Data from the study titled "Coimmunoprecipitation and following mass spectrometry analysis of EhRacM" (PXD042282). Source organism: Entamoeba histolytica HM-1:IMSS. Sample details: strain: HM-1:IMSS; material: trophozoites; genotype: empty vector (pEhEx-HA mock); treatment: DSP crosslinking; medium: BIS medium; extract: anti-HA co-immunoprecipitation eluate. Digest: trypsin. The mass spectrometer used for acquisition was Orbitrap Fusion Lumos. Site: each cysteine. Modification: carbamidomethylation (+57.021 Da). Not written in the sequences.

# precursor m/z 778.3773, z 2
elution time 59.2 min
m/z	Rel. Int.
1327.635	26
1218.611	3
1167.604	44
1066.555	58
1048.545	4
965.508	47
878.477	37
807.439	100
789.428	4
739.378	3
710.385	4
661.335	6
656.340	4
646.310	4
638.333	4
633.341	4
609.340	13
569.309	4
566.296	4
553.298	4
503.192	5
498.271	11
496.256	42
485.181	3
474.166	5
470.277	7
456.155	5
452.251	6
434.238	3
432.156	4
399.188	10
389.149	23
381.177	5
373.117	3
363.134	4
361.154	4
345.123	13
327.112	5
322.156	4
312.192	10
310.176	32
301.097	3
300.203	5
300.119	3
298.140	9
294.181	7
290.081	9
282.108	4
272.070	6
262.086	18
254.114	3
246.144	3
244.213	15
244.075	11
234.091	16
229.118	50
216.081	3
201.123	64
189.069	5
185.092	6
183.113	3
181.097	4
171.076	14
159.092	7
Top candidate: VECTTSAPTLWYK
Confidence: 0.99
Next best: -
Modified residues: only the fixed ones
Molecular formula: C70H106N16O22S
Matched intensity: 79%
Cleavages seen: 10 of 12
Source protein: Uncharacterized protein (EHI_059830, C4M342)
Protein positions: 194-206
Species: Entamoeba histolytica
Precursor neutral mass: 1554.740 Da
Order not fixed by the main ion series: V1-E2, Y12-K13
Peak annotations:
y2: 310.176
y3: 496.256
y4: 609.340
y5: 710.385
y6: 807.439
y7: 878.477
y8: 965.508
y9: 1066.555
y10: 1167.604
y11: 1327.635
b2: 229.118
b3: 389.149
y6-H2O: 789.428
y9-H2O: 1048.545
a2: 201.123
a3: 361.154
internal-CT-CO: 234.091
internal-CT-H2O: 244.075
internal-CT: 262.086
internal-EC-H2O: 272.070
internal-EC: 290.081
internal-PTL-H2O: 294.181
internal-PTL: 312.192
internal-CTT-H2O: 345.123
internal-CTT: 363.134
internal-PTLW: 498.271
internal-PTLWY: 661.335
imm. W: 159.092